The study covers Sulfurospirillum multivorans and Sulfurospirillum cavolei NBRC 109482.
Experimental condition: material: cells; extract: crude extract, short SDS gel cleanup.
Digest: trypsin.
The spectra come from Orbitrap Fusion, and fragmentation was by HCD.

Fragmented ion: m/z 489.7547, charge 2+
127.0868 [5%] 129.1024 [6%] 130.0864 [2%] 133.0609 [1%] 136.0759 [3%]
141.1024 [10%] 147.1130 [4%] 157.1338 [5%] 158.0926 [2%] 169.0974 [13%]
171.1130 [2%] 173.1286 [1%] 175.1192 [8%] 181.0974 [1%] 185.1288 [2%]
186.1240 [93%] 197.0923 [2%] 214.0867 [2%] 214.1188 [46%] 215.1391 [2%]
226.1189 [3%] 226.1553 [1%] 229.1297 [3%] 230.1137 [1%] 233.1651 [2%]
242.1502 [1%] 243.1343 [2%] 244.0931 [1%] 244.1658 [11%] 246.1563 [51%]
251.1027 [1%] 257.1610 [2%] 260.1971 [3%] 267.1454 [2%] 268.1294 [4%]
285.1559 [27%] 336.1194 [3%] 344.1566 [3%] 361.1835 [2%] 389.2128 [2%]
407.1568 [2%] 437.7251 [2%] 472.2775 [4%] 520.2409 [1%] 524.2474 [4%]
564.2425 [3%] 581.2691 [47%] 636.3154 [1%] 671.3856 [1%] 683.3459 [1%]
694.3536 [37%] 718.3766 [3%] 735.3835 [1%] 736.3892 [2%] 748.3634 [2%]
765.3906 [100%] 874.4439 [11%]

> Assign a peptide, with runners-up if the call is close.
#1 NVAIGYDAR | 99%

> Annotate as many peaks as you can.
- immonium Y, 136.0759
- int(AI-CO), 157.1338
- y1-NH3, 158.0926
- int(VA), 171.1130
- y1, 175.1192
- int(AI), 185.1288
- a2, 186.1240
- b2-NH3, 197.0923
- b2, 214.1188
- y2-NH3, 229.1297
- int(AIG), 242.1502
- y2, 246.1563
- a3, 257.1610
- b3-H2O, 267.1454
- b3-NH3, 268.1294
- b3, 285.1559
- int(GYD), 336.1194
- y3-NH3, 344.1566
- y3, 361.1835
- int(GYDA), 407.1568
- y4, 524.2474
- y5-NH3, 564.2425
- y5, 581.2691
- y6, 694.3536
- y7-NH3, 748.3634
- y7, 765.3906

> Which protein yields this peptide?
Phosphomannomutase / phosphoglucomutase (SMUL_2488, A0AA86DYX0, Sulfurospirillum multivorans), residues 40 to 48.